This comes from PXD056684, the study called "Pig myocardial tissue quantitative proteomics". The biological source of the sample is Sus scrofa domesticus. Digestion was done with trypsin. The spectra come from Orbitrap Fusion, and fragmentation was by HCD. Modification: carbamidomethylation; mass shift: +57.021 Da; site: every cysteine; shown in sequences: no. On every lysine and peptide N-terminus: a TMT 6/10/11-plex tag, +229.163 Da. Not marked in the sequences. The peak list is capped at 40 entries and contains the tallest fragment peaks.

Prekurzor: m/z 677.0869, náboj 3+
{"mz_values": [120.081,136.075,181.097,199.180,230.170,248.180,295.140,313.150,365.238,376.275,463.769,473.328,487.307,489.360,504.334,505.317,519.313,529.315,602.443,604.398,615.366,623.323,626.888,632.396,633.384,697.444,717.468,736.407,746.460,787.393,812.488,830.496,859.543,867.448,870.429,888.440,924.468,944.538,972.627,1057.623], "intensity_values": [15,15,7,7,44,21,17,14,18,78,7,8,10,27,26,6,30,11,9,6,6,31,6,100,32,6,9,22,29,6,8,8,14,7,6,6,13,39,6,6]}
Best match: FAAIPTNILLLEQK (prob. 99%)
Modifications: only the fixed ones
Elemental formula: C90[13C]8H163N19[15N]2O24
Intensity explained: 62%
Bond coverage: 9 of 13
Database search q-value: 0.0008
Observed mass: 2028.239 Da
Specificity: one end was not made by the enzyme
Marked peaks: 120.081: imm(F) | 230.170: intact tag | 295.140: PTN-H2O internal | 313.150: PTN internal | 376.275: y_1 | 487.307: y_2-NH3 | 504.334: y_2 | 519.313: b_3 | 604.398: a_4 | 615.366: y_3-H2O | 632.396: b_4 | 746.460: y_4 | 812.488: b_6-H2O | 830.496: b_6 | 859.543: y_5 | 944.538: b_7 | 972.627: y_6 | 1057.623: b_8